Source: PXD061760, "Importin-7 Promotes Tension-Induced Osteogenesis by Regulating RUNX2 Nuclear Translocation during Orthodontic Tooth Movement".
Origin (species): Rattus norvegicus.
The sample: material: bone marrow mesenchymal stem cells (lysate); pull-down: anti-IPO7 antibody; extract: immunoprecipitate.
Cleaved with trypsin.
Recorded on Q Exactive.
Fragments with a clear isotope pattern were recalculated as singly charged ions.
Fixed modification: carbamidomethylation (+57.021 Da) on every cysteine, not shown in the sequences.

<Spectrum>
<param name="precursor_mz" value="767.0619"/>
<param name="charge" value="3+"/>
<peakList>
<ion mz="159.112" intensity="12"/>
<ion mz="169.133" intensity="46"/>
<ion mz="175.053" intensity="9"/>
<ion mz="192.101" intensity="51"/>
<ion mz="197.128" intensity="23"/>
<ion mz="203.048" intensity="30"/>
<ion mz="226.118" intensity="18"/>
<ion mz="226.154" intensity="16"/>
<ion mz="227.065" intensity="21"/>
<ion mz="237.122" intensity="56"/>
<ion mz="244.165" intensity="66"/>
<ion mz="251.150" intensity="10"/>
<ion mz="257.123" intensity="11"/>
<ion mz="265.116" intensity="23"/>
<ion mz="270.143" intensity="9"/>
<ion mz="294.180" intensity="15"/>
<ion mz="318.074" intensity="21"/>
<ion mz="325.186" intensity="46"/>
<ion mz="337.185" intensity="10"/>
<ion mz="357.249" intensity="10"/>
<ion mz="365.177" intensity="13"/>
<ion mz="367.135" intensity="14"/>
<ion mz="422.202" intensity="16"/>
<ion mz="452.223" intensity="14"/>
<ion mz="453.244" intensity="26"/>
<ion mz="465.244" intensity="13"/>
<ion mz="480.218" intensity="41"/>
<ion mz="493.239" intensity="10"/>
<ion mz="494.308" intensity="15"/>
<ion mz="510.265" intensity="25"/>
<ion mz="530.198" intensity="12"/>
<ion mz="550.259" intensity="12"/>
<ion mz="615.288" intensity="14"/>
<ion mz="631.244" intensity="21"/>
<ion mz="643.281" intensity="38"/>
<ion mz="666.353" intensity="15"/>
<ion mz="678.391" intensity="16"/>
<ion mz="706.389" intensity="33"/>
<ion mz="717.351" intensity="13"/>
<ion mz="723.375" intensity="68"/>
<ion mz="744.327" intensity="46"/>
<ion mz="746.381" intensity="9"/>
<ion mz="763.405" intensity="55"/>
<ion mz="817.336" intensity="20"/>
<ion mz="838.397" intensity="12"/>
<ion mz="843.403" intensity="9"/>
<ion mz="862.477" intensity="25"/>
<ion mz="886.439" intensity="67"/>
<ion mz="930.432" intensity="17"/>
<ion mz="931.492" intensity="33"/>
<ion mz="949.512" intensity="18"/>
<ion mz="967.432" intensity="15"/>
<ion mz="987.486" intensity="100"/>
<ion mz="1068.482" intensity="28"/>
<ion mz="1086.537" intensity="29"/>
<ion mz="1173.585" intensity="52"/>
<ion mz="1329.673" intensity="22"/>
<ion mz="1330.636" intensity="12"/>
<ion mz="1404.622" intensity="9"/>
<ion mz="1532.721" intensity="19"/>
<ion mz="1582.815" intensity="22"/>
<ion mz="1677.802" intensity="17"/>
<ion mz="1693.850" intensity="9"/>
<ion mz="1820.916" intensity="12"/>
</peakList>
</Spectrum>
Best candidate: YTPVQQGPVGVSVTYGGDHIPK
Estimated probability: 0.99
PTMs: none | Elemental formula: C104H159N27O32 | Theoretical neutral mass: 2298.1644 Da | Cleavages seen: 12 of 21 | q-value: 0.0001 | Protein: Filamin A (Flna, A0A8I5ZV49) | Observed mass: 2298.164 Da | Stretches of unproven order: Y1-T2, P3-Q6, P8-V9, G10-V11, S12-V13, G17-D18, P21-K22
Peak assignments:
y9	987.486
y7	723.375
y8	886.439
y2	244.165
a2	237.122
y15++	763.405
y11	1173.585
PVQ internal	325.186
PVQQ internal	453.244
PVQQG internal	510.265
b2	265.116
y16	1582.815
y13	1329.673
y2-H2O	226.154
y4	494.308
y6	666.353
GGDH internal	367.135
b6	717.351
y18-H2O	1820.916
y3	357.249
y17-NH3	1693.850